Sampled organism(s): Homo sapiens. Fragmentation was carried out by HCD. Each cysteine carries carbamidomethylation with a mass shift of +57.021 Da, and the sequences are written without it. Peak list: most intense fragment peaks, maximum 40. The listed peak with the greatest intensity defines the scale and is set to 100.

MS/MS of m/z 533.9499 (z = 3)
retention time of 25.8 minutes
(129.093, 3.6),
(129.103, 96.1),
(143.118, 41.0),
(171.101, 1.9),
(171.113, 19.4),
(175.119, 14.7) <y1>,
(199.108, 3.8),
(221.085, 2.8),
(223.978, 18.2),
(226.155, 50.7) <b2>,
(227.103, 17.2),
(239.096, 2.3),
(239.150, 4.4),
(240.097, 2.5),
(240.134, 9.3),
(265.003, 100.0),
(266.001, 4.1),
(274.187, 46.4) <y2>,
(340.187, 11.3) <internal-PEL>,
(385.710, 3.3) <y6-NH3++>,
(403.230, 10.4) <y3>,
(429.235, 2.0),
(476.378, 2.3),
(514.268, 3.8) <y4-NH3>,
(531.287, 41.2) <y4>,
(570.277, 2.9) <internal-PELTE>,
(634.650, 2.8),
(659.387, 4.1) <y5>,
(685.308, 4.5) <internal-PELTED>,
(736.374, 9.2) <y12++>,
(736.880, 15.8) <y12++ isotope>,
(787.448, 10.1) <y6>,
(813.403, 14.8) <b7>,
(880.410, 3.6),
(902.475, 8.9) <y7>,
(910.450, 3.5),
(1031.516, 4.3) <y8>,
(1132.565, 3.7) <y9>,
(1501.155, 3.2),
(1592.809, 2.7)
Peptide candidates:
  KPELTEDQKQEVR (prob. 99%)
Precursor error: +0.9 ppm
Explained intensity: 43%
Cleavages seen: 11 of 12
Protein's organism: Homo sapiens
Neutral mass: 1598.828 Da
Residues the ladder does not order: E3-L4